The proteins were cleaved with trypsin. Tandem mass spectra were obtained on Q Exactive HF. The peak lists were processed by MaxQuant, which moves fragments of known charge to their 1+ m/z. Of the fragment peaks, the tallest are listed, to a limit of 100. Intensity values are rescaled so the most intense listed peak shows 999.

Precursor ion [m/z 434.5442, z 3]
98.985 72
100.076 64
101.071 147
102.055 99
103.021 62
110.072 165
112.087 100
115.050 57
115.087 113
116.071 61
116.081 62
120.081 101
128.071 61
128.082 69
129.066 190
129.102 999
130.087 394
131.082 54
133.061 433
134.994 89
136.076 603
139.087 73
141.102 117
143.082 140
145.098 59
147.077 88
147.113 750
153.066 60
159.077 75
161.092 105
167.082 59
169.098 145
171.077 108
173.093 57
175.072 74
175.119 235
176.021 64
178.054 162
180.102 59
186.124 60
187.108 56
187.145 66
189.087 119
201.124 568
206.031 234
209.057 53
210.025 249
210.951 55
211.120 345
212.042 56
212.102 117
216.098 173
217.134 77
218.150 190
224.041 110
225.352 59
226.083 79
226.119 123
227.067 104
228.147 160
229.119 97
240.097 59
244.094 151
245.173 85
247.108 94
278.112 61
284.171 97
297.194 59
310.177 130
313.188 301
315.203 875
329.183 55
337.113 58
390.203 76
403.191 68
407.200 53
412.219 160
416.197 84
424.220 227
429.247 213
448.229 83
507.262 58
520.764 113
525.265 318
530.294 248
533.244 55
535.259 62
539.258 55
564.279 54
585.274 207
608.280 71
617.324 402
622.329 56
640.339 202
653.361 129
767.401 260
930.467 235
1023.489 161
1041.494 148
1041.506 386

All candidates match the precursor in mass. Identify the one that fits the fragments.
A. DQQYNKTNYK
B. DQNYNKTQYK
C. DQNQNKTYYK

Pick A, DQQYNKTNYK.

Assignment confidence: 99%
Fragment annotation:
129.10: y1-H2O
147.11: y1
136.08: immonium Y
130.09: y1-NH3
525.27: y4
767.40: y6
930.47: y7
424.22: y3
216.10: a2
244.09: b2
1041.49: y8-NH3
101.07: immonium Q
310.18: y2
653.36: y5
520.76: y8-H2O^2
227.07: b2-NH3
147.08: y2-NH3^2
226.08: b2-H2O
507.26: y4-H2O